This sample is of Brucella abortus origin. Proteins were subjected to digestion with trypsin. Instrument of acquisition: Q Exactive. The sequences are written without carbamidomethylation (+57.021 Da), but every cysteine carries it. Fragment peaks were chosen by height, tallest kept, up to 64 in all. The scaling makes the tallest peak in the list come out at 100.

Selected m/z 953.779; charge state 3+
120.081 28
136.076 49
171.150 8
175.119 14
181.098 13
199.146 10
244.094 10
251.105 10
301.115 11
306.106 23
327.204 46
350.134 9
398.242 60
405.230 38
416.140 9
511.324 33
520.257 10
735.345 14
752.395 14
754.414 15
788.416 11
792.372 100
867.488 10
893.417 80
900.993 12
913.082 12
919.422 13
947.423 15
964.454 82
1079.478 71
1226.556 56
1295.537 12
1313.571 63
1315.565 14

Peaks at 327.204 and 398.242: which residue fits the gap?
Gap 71.038: alanine (A), residue mass 71.037.

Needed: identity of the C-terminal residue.
That is arginine (R).

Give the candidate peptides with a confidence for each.
VVQAIQDLTDGGADYSFDATGNTDVMR (very high, 99%)

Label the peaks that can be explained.
120.081 is Imm-F | 136.076 is Imm-Y | 171.150 is a2 | 175.119 is y1 | 199.146 is b2 | 244.094 is internal QD | 251.105 is internal YS | 301.115 is internal DGGA | 327.204 is b3 | 350.134 is internal ADY | 398.242 is b4 | 405.230 is y3 | 511.324 is b5 | 520.257 is y4 | 735.345 is y6 | 754.414 is b7 | 792.372 is y7 | 867.488 is b8 | 893.417 is y8 | 947.423 is y9-NH3 | 964.454 is y9 | 1079.478 is y10 | 1226.556 is y11 | 1313.571 is y12

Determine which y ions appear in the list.
y1, y3, y4, y6, y7, y8, y9, y10, y11 and y12.

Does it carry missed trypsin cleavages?
No site was missed.